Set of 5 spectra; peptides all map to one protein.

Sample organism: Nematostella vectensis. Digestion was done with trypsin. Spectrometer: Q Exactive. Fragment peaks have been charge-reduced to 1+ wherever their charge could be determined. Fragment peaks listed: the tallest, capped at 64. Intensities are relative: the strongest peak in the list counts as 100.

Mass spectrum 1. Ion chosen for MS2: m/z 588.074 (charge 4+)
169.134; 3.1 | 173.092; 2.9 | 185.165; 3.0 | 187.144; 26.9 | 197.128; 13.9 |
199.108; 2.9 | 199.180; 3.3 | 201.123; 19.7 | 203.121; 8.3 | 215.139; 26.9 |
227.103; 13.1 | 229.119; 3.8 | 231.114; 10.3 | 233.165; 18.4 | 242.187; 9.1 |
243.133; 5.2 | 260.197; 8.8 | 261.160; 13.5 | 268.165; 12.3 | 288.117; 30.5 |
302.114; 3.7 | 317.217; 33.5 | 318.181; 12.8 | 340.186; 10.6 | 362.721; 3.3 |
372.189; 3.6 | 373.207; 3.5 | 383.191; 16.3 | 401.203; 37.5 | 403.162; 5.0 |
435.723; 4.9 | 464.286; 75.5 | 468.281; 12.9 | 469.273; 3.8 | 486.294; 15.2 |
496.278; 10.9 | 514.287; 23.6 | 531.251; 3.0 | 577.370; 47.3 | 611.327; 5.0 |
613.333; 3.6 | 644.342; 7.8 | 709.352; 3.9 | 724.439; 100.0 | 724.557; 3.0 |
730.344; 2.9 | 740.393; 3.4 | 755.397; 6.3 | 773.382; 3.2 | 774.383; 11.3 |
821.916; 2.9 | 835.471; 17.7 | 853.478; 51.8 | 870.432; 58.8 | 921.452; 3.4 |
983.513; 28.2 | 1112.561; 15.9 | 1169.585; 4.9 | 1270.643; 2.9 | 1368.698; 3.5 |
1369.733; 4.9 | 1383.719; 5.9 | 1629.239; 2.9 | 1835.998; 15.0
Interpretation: LTADLPELKTWDLEFLFGIK (confidence 0.99)
Interpreted peaks:
TA internal	173.092
a2	187.144
b2-H2O	197.128
PE-CO internal	199.108
DL-CO internal	201.123
b2	215.139
PE internal	227.103
DL internal	229.119
FL-CO internal	233.165
y2-H2O	242.187
EL internal	243.133
y2	260.197
FL internal	261.160
b3-H2O	268.165
TAD internal	288.117
WD internal	302.114
y3	317.217
LFG internal	318.181
LPE internal	340.186
y6++	362.721
a4	373.207
b4-H2O	383.191
b4	401.203
TWD internal	403.162
y4	464.286
PELK internal	468.281
a5	486.294
b5-H2O	496.278
b5	514.287
y5	577.370
y6	724.439
b12	1383.719
y15	1835.998

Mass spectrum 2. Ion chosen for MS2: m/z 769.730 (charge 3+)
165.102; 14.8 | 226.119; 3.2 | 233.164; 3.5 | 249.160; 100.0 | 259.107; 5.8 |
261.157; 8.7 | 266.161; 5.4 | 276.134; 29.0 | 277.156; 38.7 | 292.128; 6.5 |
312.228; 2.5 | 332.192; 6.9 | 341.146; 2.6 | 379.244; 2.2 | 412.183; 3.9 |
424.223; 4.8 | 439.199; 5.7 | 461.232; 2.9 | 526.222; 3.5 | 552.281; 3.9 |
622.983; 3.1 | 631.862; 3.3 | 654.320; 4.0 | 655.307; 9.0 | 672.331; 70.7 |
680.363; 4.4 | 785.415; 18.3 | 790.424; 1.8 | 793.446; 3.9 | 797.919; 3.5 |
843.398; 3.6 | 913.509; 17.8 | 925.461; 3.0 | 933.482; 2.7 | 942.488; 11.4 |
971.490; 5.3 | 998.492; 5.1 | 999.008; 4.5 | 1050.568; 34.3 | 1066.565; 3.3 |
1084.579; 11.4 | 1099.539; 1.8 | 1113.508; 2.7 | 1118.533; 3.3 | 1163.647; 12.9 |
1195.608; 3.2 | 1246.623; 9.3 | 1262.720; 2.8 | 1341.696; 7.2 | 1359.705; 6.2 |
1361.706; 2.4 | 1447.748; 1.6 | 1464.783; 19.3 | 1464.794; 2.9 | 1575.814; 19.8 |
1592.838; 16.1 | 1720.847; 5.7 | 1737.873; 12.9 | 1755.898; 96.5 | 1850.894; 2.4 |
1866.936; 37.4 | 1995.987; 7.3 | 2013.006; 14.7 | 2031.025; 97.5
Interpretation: YIFQYQSDVIHKIPNEANK (confidence 0.99)
Interpreted peaks:
a2	249.160
y2	261.157
HK internal	266.161
FQ internal	276.134
b2	277.156
QY internal	292.128
y3	332.192
PNE internal	341.146
IHK internal	379.244
PNEA internal	412.183
b3	424.223
FQY internal	439.199
y4	461.232
PNEAN internal	526.222
b4	552.281
y11++	631.862
y6-H2O	654.320
y6-NH3	655.307
y6	672.331
y7	785.415
b6	843.398
y8	913.509
y16-H2O++	933.482
y16++	942.488
y9	1050.568
y10	1163.647
y11	1262.720
y13-NH3	1447.748
y13	1464.783
y14-NH3	1575.814
y14	1592.838
y15	1755.898
y16-NH3	1866.936
y17-H2O	2013.006
y17	2031.025

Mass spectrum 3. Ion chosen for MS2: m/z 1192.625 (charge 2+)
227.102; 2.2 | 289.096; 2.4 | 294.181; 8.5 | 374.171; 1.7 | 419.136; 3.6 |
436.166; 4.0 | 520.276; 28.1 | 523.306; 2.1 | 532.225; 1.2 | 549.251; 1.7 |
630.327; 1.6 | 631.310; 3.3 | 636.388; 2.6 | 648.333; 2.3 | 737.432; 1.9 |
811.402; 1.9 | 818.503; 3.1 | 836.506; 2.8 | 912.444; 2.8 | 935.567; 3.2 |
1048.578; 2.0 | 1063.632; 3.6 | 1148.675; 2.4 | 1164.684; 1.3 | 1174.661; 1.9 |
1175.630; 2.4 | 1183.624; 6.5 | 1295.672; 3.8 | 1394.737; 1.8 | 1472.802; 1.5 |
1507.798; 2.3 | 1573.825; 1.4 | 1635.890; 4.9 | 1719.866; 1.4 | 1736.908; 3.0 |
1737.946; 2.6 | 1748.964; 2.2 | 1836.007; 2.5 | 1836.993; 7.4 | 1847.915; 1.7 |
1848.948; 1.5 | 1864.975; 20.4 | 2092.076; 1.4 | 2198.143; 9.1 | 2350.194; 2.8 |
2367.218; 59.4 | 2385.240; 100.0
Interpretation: QC(cam)FLSLGALVNRITYQPEFK (confidence 0.99)
Interpreted peaks:
b2	289.096
y2	294.181
PEF internal	374.171
b3-NH3	419.136
b3	436.166
y4	520.276
b4-NH3	532.225
b4	549.251
y5-H2O	630.327
y5-NH3	631.310
y5	648.333
y6	811.402
y7	912.444
y18++	1048.578
parent-H2O++	1183.624
y10	1295.672
y11	1394.737
b13	1472.802
y14	1635.890
b15-NH3	1719.866
b15	1736.908
y15	1748.964
y16	1836.007
b16	1864.975

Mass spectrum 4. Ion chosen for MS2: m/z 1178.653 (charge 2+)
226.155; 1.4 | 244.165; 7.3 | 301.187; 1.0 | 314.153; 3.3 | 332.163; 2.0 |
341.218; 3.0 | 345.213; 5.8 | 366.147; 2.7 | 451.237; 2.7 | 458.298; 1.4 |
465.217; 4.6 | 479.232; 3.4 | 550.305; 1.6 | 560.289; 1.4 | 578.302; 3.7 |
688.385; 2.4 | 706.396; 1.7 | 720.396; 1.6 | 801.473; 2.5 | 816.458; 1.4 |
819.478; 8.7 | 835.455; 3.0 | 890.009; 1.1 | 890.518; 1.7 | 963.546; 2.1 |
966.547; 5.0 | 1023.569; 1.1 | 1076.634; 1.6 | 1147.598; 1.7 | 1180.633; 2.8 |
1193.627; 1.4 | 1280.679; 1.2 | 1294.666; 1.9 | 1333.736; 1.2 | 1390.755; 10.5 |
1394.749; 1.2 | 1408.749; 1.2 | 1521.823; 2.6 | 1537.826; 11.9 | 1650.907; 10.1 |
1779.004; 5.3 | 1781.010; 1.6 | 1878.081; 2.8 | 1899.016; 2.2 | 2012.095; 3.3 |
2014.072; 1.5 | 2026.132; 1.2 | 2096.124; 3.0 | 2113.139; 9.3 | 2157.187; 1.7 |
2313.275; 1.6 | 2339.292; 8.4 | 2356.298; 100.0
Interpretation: ISMFVKLFGQELKFTEITPK (confidence 0.99)
Interpreted peaks:
y2-H2O	226.155
y2	244.165
b3-H2O	314.153
b3	332.163
y3	345.213
SMF internal	366.147
a4	451.237
y4	458.298
SMFV internal	465.217
b4	479.232
a5	550.305
b5-H2O	560.289
b5	578.302
y6	688.385
b6	706.396
b7-H2O	801.473
b7	819.478
y7	835.455
y15++	890.009
y15++ iso1	890.518
y8	963.546
b8	966.547
b9	1023.569
y9	1076.634
b11	1280.679
y11	1333.736
y12	1390.755
y13	1537.826
y14	1650.907
y15	1779.004
y16	1878.081
b16	1899.016
b17	2012.095
b18-NH3	2096.124
b18	2113.139
parent	2356.298

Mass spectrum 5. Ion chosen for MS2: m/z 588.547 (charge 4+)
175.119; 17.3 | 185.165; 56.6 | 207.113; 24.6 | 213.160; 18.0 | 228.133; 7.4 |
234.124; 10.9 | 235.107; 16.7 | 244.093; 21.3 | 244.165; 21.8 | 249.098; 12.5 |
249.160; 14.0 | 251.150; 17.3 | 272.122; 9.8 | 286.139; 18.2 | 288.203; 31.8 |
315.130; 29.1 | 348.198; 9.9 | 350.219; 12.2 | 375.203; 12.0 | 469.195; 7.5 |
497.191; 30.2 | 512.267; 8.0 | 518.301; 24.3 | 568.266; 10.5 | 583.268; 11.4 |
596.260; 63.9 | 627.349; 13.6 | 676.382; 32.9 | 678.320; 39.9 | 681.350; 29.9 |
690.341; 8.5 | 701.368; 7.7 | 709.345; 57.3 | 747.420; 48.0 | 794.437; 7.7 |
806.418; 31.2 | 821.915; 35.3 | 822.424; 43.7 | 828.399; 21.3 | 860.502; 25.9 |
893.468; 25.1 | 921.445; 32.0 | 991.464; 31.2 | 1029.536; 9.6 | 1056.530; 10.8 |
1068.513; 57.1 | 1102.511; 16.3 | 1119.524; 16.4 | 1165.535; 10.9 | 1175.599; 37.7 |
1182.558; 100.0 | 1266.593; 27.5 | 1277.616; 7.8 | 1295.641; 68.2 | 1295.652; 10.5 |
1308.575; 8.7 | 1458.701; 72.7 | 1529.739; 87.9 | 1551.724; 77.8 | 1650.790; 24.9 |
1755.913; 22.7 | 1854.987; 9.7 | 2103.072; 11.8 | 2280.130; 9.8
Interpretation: AC(cam)QHVILAYLNFDKC(cam)TELR (confidence 0.99)
Interpreted peaks:
y1	175.119
VI-CO internal	185.165
AY-CO internal	207.113
VI internal	213.160
LN internal	228.133
AY internal	235.107
b4++	249.098
y2	288.203
HVI internal	350.219
LNF internal	375.203
a4	469.195
b4	497.191
a5	568.266
y9-NH3++	583.268
b5	596.260
y5	678.320
a6	681.350
b6	709.345
a7	794.437
y6	806.418
y13++	821.915
b7	822.424
b8	893.468
y7	921.445
b9	1056.530
y8	1068.513
y9-NH3	1165.535
y9	1182.558
y10	1295.641
y11	1458.701
y12	1529.739
y14	1755.913
y15	1854.987
y17-NH3	2103.072
y18	2280.130

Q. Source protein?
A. Vitellogenin (NEMVEDRAFT_v1g205229, A7S177).

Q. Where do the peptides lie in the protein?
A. YIFQYQSDVIHKIPNEANK (22-40), QCFLSLGALVNRITYQPEFK (515-534), ACQHVILAYLNFDKCTELR (577-595), ISMFVKLFGQELKFTEITPK (839-858), LTADLPELKTWDLEFLFGIK (1184-1203).

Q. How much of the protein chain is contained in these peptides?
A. Sequence coverage is 7% (98 of 1488 residues).